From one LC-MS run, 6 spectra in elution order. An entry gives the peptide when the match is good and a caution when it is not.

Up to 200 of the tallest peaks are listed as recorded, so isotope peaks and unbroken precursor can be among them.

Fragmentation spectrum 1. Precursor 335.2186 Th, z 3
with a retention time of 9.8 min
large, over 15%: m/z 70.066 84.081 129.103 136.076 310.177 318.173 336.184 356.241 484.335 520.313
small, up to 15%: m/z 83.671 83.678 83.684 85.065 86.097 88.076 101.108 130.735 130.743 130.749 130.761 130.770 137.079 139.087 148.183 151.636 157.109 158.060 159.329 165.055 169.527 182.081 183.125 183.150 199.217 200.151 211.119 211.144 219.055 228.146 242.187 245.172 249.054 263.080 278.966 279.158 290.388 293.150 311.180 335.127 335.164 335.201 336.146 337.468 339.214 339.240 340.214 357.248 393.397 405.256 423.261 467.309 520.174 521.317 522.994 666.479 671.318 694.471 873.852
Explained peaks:
- y1, 182.081
- y2, 310.177
- y3, 423.261
- y4, 520.313
- b2, 228.146
- b3, 356.241
- b4, 484.335
- b6, 694.471
- y2-NH3, 293.150
- b2-NH3, 211.119
- b3-NH3, 339.214
- b4-NH3, 467.309
- a2, 200.151
- a6, 666.479
- internal KPI, 339.240
- imm P, 70.066
- imm K-NH3, 84.081
- imm L/I, 86.097
- imm K, 101.108
- imm Y, 136.076
- imm Y 13C, 137.079
- y2 13C, 311.180
- b3-NH3 13C, 340.214
- b3 13C, 357.248
- y4 13C, 521.317
Leading candidate: RAKKPIKY - 99%
Bond coverage: 6 of 7
Species: Homo sapiens

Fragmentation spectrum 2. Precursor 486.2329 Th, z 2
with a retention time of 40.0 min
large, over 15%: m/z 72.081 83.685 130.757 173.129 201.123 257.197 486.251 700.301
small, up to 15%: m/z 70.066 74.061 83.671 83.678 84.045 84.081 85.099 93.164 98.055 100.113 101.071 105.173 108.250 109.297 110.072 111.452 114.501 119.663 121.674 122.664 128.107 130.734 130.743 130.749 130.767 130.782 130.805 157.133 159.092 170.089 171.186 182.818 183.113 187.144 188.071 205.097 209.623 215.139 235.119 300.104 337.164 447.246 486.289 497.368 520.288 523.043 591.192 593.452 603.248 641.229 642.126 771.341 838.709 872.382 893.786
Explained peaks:
- y1, 205.097
- y5, 603.248
- y6, 700.301
- y7, 771.341
- y8, 872.382
- b2, 201.123
- b2-H2O, 183.113
- a2, 173.129
- imm P, 70.066
- imm V, 72.081
- imm T, 74.061
- imm H, 110.072
- imm W, 159.092
Leading candidate: VTAPHSSSW - 99%
Bond coverage: 5 of 8
Species: Homo sapiens

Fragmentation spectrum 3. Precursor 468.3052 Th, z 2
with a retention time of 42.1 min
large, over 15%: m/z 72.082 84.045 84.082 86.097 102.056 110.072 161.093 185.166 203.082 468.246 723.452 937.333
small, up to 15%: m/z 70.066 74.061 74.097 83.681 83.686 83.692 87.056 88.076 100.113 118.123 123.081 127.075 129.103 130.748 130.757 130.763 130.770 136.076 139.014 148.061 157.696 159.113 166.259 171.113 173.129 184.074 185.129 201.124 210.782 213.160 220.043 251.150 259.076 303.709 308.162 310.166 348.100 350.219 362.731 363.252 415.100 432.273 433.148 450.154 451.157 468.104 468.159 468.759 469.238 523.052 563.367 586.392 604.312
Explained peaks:
- y2, 161.093
- y6, 586.392
- y7, 723.452
- b2, 213.160
- b3, 350.219
- a2, 185.166
- internal IA, 185.129
- internal LH, 251.150
- imm V, 72.082
- imm K-NH3, 84.082
- imm L/I, 86.097
- imm H, 110.072
Leading candidate: VLHAKIIAA - 75%; or anything else - 25%

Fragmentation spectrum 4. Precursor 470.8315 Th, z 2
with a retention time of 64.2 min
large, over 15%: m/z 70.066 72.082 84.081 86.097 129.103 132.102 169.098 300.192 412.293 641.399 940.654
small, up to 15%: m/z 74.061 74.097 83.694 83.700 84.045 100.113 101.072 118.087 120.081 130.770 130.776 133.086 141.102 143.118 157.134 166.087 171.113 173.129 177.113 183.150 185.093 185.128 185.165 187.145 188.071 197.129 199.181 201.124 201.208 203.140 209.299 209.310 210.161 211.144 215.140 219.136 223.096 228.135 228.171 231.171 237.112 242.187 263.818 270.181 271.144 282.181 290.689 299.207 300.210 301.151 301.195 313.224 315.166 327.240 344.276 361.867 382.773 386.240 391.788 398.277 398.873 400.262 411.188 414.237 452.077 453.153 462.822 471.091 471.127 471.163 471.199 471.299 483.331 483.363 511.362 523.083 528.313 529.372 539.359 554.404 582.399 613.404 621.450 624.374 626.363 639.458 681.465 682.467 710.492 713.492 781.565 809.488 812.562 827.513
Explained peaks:
- y1, 132.102
- y2, 231.171
- y5, 529.372
- y7, 713.492
- y8, 812.562
- b2, 228.171
- b3, 299.207
- b4, 412.293
- b6, 639.458
- b7, 710.492
- b2-H2O, 210.161
- b2-NH3, 211.144
- b3-NH3, 282.181
- b6-H2O, 621.450
- p, 940.654
- internal VAV, 270.181
- internal AIK, 313.224
- internal KVAV, 398.277
- imm V, 72.082
- imm K-NH3, 84.081
- imm L/I, 86.097
- b3 13C, 300.210
Leading candidate: KVAIKVAVL - 99%
Bond coverage: 7 of 8
Species: Homo sapiens

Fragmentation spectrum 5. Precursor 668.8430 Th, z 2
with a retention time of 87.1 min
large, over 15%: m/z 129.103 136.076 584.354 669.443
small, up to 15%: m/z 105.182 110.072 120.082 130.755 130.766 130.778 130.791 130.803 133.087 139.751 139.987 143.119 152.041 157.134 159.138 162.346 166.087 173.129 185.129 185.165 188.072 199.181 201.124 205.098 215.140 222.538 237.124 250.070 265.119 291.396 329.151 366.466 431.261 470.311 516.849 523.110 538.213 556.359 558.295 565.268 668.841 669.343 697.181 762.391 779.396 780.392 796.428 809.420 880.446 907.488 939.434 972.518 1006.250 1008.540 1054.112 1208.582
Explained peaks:
- y1, 166.087
- y2, 329.151
- y4, 558.295
- y10, 1208.582
- b5, 565.268
- b7, 779.396
- b8, 907.488
- b9, 1008.540
- p²⁺, 668.841
- imm F, 120.082
- imm Y, 136.076
- b7 13C, 780.392
Leading candidate: KSFSDTLKTYF - 99%
Bond coverage: 6 of 10
Species: Homo sapiens

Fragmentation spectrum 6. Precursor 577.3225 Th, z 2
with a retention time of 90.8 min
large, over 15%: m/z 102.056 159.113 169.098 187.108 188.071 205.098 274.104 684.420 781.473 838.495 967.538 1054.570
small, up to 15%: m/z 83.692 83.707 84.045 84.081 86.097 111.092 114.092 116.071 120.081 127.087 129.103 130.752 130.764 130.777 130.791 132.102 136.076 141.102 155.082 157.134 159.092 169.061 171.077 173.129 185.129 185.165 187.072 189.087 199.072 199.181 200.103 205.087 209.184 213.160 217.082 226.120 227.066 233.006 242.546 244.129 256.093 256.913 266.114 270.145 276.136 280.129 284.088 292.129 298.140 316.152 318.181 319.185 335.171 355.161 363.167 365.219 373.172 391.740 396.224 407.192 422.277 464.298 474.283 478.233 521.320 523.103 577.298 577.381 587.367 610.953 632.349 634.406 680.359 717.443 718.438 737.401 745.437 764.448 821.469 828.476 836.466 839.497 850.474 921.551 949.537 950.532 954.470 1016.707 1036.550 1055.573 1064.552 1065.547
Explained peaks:
- y1, 205.098
- y2, 318.181
- y3, 474.283
- y4, 587.367
- y5, 684.420
- y6, 781.473
- y7, 838.495
- y8, 967.538
- y9, 1054.570
- b2, 187.108
- b3, 316.152
- b4, 373.172
- b7, 680.359
- b8, 836.466
- y6-NH3, 764.448
- y7-NH3, 821.469
- y9-H2O, 1036.550
- b2-H2O, 169.098
- b3-H2O, 298.140
- b4-H2O, 355.161
- a2, 159.113
- internal GP-CO, 127.087
- internal GP, 155.082
- internal EG-H2O, 169.061
- internal EG, 187.072
- internal SE-CO, 189.087
- internal SE-H2O, 199.072
- internal SE, 217.082
- internal SEG-H2O, 256.093
- internal SEG, 274.104
- internal GPPL, 365.219
- internal PPLR, 464.298
- internal PPLRL, 577.381
- imm E-H2O, 84.045
- imm L/I, 86.097
- imm E, 102.056
- imm W, 159.092
- y2 13C, 319.185
- y7 13C, 839.497
- y9 13C, 1055.573
Leading candidate: VSEGPPLRLW - 99%
Bond coverage: 9 of 9
Species: Homo sapiens

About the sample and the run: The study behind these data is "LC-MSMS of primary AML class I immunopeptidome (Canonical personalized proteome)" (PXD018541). The sample comes from Homo sapiens. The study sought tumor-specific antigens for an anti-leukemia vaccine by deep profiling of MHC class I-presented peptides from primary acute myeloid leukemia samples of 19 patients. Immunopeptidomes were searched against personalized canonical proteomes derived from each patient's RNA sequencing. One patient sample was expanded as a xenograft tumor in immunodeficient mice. Recorded for this sample: material: leukemic blasts; clinical group: acute myeloid leukemia; extract: MHC class I peptides. The workflow contained no protease digestion step. Instrument of acquisition: Q Exactive HF.